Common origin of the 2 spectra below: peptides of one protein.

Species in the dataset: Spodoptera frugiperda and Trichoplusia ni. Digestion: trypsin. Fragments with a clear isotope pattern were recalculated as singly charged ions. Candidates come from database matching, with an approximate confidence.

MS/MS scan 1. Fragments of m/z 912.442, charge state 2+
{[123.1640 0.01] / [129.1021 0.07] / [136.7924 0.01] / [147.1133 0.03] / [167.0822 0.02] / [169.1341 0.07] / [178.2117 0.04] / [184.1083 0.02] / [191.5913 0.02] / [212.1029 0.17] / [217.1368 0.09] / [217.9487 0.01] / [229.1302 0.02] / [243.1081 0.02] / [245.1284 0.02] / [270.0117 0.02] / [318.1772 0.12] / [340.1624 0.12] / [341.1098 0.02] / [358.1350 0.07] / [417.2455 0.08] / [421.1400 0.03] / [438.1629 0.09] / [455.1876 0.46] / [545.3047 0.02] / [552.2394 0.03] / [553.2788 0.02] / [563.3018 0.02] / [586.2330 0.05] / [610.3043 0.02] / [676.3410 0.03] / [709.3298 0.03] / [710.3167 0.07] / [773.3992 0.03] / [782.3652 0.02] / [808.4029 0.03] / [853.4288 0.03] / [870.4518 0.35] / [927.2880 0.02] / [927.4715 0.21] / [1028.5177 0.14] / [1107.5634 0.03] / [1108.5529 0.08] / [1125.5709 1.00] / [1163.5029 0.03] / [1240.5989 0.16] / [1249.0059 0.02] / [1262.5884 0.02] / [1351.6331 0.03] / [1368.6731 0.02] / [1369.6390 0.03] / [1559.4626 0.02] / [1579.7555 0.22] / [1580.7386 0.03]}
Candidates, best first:
  IMPNQDPTGPPMQVGNK (high)
Assigned peaks: 129.1021 y1-H2O, 147.1133 y1, 184.1083 internal PN-CO, 212.1029 internal PN, 217.1368 a2, 243.1081 internal NQ, 245.1284 b2, 318.1772 y3, 340.1624 internal PNQ, 358.1350 internal NQD, 417.2455 y4, 455.1876 internal PNQD, 545.3047 y5, 552.2394 internal PNQDP, 553.2788 internal PPMQV, 610.3043 internal PPMQVG, 676.3410 y6, 773.3992 y7, 853.4288 y8-NH3, 870.4518 y8, 927.4715 y9, 1028.5177 y10, 1107.5634 y11-H2O, 1108.5529 y11-NH3, 1125.5709 y11, 1240.5989 y12, 1351.6331 y13-NH3, 1579.7555 y15

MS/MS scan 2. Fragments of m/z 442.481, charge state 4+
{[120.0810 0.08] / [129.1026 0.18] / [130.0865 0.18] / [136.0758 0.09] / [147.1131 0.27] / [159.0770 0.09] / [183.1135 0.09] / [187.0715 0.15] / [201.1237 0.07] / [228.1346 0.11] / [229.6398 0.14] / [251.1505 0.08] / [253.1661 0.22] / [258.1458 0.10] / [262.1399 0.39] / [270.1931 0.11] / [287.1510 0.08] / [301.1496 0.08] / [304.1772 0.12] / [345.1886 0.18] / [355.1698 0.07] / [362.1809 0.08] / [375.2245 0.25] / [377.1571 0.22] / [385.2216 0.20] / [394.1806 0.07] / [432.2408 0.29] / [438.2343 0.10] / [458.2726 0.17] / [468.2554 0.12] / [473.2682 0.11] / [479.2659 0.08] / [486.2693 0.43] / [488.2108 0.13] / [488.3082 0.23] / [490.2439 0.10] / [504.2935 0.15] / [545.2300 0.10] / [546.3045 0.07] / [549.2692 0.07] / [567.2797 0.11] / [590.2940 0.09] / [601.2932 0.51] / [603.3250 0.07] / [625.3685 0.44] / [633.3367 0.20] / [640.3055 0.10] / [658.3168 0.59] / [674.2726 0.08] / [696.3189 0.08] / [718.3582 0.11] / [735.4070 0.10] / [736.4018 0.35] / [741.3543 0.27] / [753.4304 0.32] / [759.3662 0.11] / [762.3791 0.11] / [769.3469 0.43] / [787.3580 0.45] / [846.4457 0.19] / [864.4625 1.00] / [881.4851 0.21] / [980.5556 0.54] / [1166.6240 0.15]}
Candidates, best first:
  IRDTDGEVQQHLLDK (high)
Assigned peaks: 129.1026 y1-H2O, 130.0865 y1-NH3, 147.1131 y1, 159.0770 internal GE-CO, 187.0715 internal GE, 228.1346 internal VQ, 251.1505 internal HL, 253.1661 b2-NH3, 262.1399 y2, 270.1931 b2, 301.1496 b5²⁺, 375.2245 y3, 385.2216 b3, 394.1806 b7²⁺, 432.2408 y7-H2O²⁺, 458.2726 a4, 468.2554 b4-H2O, 479.2659 internal HLLD, 486.2693 b4, 488.2108 internal RDTD, 488.3082 y4, 601.2932 b5, 625.3685 y5, 640.3055 b11²⁺, 658.3168 b6, 736.4018 y6-NH3, 753.4304 y6, 759.3662 a7, 769.3469 b7-H2O, 787.3580 b7, 864.4625 y7-NH3, 881.4851 y7, 980.5556 y8, 1166.6240 y10

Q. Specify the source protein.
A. Calcium-transporting ATPase (LOC113498289, A0A7E5W0D9, Trichoplusia ni).

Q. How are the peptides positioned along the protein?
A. IMPNQDPTGPPMQVGNK (509-525), IRDTDGEVQQHLLDK (732-746).

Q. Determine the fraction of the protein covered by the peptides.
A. The sequence coverage is 32 of 1197 residues, equal to 3%.